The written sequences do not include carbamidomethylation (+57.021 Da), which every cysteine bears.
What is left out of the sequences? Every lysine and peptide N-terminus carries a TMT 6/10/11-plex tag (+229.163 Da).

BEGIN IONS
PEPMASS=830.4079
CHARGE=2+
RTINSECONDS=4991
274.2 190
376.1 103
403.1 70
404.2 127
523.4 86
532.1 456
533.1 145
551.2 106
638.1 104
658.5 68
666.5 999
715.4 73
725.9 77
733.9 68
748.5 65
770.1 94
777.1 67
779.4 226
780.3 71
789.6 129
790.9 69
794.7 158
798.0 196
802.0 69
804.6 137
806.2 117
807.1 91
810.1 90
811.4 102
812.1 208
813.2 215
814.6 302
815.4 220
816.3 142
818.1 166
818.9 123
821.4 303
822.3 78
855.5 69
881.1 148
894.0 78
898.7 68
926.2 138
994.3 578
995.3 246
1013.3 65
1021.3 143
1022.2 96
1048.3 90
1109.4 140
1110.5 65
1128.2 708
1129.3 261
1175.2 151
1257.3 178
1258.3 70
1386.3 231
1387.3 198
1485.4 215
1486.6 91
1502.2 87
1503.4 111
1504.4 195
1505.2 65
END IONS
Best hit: SSFDIFSDEEVR (0.99)
Formula: C70[13C]4H111N16[15N]O26 | Calculated mass: 1658.7991 Da | Intensity explained: 45% | Protein match: Glutaredoxin-3 (GLRX3, O76003) | Position in protein: 177-188 | Organism: Homo sapiens | Measured neutral mass: 1658.801 Da | Peptide ends: one end was not made by the enzyme
Fragment ions: y(2) (274.2); a(2) (376.1); y(3) (403.1); b(2) (404.2); y(4) (532.1); b(3) (551.2); a(4) (638.1); b(5) (779.4); b(5) iso1 (780.3); precursor-H2O(2+) (821.4); y(7) (881.1); b(6) (926.2); y(8) (994.3); b(7) (1013.3); y(9) (1109.4); b(8) (1128.2); b(8) iso1 (1129.3); b(9) (1257.3); b(9) iso1 (1258.3); b(10) (1386.3); b(10) iso1 (1387.3); b(11) (1485.4); b(11) iso1 (1486.6)

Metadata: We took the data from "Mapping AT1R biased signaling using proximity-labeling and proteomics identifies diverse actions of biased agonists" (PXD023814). organism=Homo sapiens. Conditions of this sample: material: cells (streptavidin-enriched proximity-labeled proteins); genotype: doxycycline-inducible AT1R-APEX overexpression; extract: biotin-streptavidin enrichment; method: TMT multiplexed labeling, Orbitrap. Protease: trypsin. These are CID spectra. Fragments were measured at unit resolution, so match them within 0.5 m/z.